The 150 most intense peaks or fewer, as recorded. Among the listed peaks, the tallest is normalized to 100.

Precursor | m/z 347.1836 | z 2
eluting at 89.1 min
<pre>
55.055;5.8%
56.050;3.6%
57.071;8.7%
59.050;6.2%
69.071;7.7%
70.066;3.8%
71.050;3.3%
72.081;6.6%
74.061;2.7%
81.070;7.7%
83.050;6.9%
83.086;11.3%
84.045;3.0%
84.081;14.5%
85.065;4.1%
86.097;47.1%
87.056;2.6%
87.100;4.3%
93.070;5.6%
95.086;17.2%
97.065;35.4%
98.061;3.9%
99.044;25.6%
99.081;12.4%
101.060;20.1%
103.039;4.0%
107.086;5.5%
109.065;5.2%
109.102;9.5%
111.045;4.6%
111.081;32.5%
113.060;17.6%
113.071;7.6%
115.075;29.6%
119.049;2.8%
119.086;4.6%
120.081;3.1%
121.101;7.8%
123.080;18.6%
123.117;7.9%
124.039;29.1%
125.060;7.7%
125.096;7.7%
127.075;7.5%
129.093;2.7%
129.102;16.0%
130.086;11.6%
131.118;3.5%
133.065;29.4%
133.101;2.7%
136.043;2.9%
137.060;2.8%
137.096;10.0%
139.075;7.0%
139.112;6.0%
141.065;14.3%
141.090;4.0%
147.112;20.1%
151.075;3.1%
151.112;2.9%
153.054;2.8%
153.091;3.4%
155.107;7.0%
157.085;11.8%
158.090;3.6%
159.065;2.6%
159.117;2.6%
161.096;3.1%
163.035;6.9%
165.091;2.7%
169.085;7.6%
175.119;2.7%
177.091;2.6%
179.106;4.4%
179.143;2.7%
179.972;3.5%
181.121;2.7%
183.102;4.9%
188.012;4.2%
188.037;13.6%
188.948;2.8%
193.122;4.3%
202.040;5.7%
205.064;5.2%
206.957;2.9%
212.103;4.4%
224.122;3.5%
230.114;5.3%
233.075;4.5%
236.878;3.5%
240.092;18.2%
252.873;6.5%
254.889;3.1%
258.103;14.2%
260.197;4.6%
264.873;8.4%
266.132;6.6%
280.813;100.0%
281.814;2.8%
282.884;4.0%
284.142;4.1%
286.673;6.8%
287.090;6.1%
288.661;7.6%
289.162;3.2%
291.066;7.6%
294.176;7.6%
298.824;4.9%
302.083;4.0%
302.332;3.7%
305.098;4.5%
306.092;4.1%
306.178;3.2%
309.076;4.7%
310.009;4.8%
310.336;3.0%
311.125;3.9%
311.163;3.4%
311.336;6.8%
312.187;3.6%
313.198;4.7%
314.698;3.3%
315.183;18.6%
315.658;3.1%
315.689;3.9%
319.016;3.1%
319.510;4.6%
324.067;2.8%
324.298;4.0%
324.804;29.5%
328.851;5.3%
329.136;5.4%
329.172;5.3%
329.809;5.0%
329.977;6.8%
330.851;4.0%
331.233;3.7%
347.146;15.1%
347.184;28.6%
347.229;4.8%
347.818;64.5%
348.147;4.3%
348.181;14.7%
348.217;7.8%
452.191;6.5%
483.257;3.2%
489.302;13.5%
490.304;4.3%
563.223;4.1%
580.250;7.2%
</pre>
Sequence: GM[Oxidation]GTALK (0.90)
Elemental formula: C28H52N8O10S | Theoretical neutral mass: 692.3527 Da | Precursor error: -0.1 ppm | Bonds covered: 4 of 6 | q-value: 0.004 | Protein match: Prohibitin-2 (Phb2, O35129) | Species: Mus musculus | Order taken from the database: G1-M2, G3-T4
Ions assigned:
86.10: immonium L/I
347.18: prec++
147.11: y1
315.18: prec-CH4SO++
129.10: y1-H2O
84.08: immonium K-NH3
141.07: b2-CH4SO
489.30: y5
130.09: y1-NH3
205.06: b2
260.20: y2
87.10: immonium L/I M+1
490.30: y5 M+1
331.23: y3
483.26: b6-CH4SO
74.06: immonium T

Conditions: The sample analysed here came from Mus musculus. Cortical synaptosomes by differential centrifugation, SDS lysis, FASP trypsin digestion, C18 StageTip desalting; nanoLC C18 100 min gradient on Q Exactive, data-dependent top-10 MS/MS, label-free, technical triplicates. Digest: trypsin. The mass spectrometer used for acquisition was Q Exactive.